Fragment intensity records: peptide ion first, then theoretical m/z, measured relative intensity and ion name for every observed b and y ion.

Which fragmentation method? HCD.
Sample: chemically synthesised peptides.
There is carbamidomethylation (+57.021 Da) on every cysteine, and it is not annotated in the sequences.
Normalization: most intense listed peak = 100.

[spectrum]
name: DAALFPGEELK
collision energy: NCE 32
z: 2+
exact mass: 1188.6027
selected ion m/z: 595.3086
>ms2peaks
[147.113, 2] "y1", [187.071, 59] "b2", [258.108, 100] "b3", [260.197, 4] "y2", [336.682, 7] "y6²⁺", [371.193, 18] "b4"
[389.239, 4] "y3", [410.216, 5] "y7²⁺", [575.304, 6] "y5", [672.356, 81] "y6", [819.425, 43] "y7", [932.509, 11] "y8"
[1003.546, 5] "y9"

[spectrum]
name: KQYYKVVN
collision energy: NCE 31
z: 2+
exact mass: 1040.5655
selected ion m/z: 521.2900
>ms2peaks
[133.061, 100] "y1", [232.129, 81] "y2", [257.161, 21] "b2", [331.198, 7] "y3", [405.729, 40] "b6²⁺", [420.224, 19] "b3"
[455.263, 52] "b7²⁺", [459.293, 26] "y4", [583.287, 36] "b4", [622.356, 36] "y5", [711.382, 40] "b5", [785.419, 93] "y6"
[810.451, 60] "b6", [909.519, 26] "b7", [913.478, 45] "y7"

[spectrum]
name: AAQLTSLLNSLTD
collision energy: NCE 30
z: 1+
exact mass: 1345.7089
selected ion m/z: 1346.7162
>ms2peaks
[271.140, 100] "b3", [384.224, 71] "b4", [485.272, 60] "b5", [572.304, 60] "b6", [685.388, 81] "b7", [798.472, 74] "b8"
[912.515, 15] "b9", [999.547, 31] "b10"

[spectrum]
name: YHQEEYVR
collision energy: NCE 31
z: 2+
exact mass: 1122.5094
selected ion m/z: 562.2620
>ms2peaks
[175.119, 10] "y1", [301.130, 67] "b2", [429.188, 6] "b3", [437.251, 7] "y3", [480.730, 76] "y7²⁺", [566.293, 7] "y4"
[695.336, 28] "y5", [823.394, 100] "y6", [960.453, 3] "y7"

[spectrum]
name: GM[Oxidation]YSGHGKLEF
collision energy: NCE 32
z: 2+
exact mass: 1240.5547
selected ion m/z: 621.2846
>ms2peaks
[166.086, 43] "y1", [205.064, 100] "b2", [295.129, 10] "y2", [365.698, 8] "y6²⁺", [368.127, 14] "b3", [394.208, 6] "y7²⁺"
[417.682, 8] "b8²⁺", [437.725, 13] "y8²⁺", [455.159, 6] "b4", [474.224, 15] "b9²⁺", [519.256, 35] "y9²⁺", [536.308, 13] "y4"
[538.745, 29] "b10²⁺", [592.774, 6] "y10²⁺", [593.329, 41] "y5", [649.240, 14] "b6", [730.388, 31] "y6", [787.410, 32] "y7"
[834.356, 24] "b8", [874.442, 48] "y8", [947.440, 14] "b9", [1037.505, 53] "y9"